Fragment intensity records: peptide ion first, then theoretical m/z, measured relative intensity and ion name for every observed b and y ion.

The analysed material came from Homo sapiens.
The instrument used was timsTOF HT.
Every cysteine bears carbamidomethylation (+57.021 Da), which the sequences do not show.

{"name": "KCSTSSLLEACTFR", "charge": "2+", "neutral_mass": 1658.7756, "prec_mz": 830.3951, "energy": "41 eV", "data": [[289.1329, 41, "b(2)"], [322.1874, 44, "y(2)"], [376.1649, 82, "b(3)"], [477.2126, 74, "b(4)"], [564.2446, 92, "b(5)"], [583.2657, 43, "y(4)"], [651.2767, 64, "b(6)"], [654.3028, 27, "y(5)"], [764.3607, 57, "b(7)"], [783.3454, 36, "y(6)"], [877.4448, 33, "b(8)"], [896.4294, 100, "y(7)"], [1006.4874, 24, "b(9)"], [1009.5135, 31, "y(8)"], [1077.5245, 52, "b(10)"], [1096.5455, 50, "y(9)"], [1183.5776, 47, "y(10)"], [1284.6252, 29, "y(11)"], [1371.6573, 37, "y(12)"], [1531.6880, 41, "y(13)"]]}

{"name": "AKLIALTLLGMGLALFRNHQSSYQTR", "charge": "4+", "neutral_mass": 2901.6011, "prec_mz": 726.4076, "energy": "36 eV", "data": [[313.2234, 54, "b(3)"], [426.3075, 44, "b(4)"], [497.3446, 24, "b(5)"], [503.7387, 44, "y(8)^2"], [610.4286, 53, "b(6)"], [638.8107, 33, "y(10)^2"], [711.4763, 42, "b(7)"], [712.3449, 48, "y(11)^2"], [741.3526, 24, "y(6)"], [804.4055, 42, "y(13)^2"], [824.5604, 37, "b(8)"], [869.4112, 31, "y(7)"], [889.4583, 59, "y(15)^2"], [937.6445, 52, "b(9)"], [954.9785, 33, "y(16)^2"], [983.4893, 100, "y(17)^2"], [994.6660, 23, "b(10)"], [1040.0312, 27, "y(18)^2"], [1096.5732, 46, "y(19)^2"], [1168.6672, 15, "b(22)^2"], [1203.6392, 41, "y(21)^2"], [1239.1577, 41, "y(22)^2"]]}

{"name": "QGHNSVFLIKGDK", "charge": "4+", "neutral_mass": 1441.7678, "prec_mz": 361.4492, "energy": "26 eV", "data": [[262.1397, 79, "y(2)"], [319.1612, 28, "y(3)"], [337.2158, 58, "y(6)^2"], [447.2562, 64, "y(4)"], [524.2212, 48, "b(5)"], [560.3402, 100, "y(5)"], [673.4243, 52, "y(6)"]]}